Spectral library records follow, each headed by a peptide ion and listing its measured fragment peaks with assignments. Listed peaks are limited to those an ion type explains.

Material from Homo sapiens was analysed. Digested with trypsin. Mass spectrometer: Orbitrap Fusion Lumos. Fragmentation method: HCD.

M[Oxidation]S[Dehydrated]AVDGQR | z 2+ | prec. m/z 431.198
158.09,26.1 (y1-17)
175.12,99.3 (y1)
360.20,100.0 (y3)
475.23,78.7 (y4)
502.20,40.8 (b5)
557.27,18.2 (y5-17)
574.30,55.2 (y5)
645.33,56.2 (y6)
Est. probability: 90%